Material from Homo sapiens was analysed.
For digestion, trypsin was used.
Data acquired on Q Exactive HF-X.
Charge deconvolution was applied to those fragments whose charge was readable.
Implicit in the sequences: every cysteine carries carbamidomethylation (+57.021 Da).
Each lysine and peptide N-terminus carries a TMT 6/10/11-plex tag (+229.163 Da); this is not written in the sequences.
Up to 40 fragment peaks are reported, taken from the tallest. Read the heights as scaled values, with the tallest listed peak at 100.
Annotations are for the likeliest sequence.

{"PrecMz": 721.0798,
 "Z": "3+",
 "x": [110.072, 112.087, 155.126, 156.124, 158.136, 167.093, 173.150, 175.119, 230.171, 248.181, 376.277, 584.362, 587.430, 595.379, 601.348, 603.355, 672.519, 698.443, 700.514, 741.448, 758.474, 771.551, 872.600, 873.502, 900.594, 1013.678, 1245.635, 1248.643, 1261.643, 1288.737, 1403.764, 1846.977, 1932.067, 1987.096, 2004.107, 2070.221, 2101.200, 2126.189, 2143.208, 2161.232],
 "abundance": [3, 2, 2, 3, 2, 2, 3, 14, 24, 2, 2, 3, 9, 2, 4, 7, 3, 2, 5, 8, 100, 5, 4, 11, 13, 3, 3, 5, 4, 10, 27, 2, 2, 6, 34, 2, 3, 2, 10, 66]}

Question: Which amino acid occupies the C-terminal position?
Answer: Arginine (R)

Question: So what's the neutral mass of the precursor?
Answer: 2160.218 Da; that is (m/z − 1.00728) times 3.

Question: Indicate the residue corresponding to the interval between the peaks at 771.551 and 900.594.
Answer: A residue mass of 129.043, that of glutamate (E), matches the observed gap of 129.043.

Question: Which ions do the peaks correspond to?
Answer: immonium R-NH3 112.09, y1 175.12, intact tag 230.17, PKE internal 584.36, b1 587.43, a2 672.52, b2 700.51, y4-NH3 741.45, y4 758.47, b3 771.55, a4 872.60, y5 873.50, b4 900.59, b5 1013.68, y8 1261.64, b7 1288.74, b8 1403.76, precursor 2161.23

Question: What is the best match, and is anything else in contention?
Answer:
* KIAELCDDPKER [confident]

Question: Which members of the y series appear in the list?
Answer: y1, y4, y5 and y8.

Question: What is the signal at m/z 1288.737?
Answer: m/z 1288.737 is identified as b7, representing the first 7 residues (KIAELCD), charge 1+.